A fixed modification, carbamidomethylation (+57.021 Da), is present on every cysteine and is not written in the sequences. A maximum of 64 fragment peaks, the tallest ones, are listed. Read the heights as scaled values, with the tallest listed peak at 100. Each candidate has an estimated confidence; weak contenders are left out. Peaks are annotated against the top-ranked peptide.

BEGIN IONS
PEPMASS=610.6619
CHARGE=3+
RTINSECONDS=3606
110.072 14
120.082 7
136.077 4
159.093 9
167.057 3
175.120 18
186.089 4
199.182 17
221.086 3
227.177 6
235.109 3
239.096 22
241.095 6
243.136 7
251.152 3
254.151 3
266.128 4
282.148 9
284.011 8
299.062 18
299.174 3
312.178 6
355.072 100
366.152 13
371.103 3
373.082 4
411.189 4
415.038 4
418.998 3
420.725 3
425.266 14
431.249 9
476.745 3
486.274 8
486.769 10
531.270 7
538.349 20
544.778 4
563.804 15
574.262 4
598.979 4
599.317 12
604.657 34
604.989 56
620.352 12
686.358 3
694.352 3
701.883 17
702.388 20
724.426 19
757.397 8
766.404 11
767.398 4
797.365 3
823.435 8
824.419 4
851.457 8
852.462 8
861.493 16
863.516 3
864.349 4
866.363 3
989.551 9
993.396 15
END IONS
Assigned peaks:
mz,ion
175.120,y1
312.178,y2
425.266,y3
538.349,y4
724.426,y5
861.493,y6
431.249,y6++
989.551,y7
563.804,y8++
620.352,y9++
701.883,y10++
766.404,y11++
851.457,y13++
186.089,b2
299.174,b3
486.769,y7-NH3++
757.397,y11-H2O++
282.148,b3-NH3
411.189,b4-NH3
686.358,b6-H2O
694.352,b11-H2O++
604.657,p-H2O+++
604.989,p-NH3+++
199.182,internal IL-CO
227.177,internal IL
243.136,internal LE
251.152,internal LH
266.128,internal HQ
110.072,imm(H)
136.077,imm(Y)
159.093,imm(W)
702.388,y10++ 13C
Call: QGLEYLHQHWILHR
Confidence: 99%
Lower-ranked matches: none
Modifications: none
Chemical formula: C85H124N26O20
Calculated mass: 1828.9485 Da
Mass error: +8.4 ppm
Explained intensity: 57%
Bond coverage: 13 of 13
Organism: Homo sapiens
Residues whose order the peaks leave open: none

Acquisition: The sample analysed here came from Homo sapiens. MS2 fragmentation method: HCD.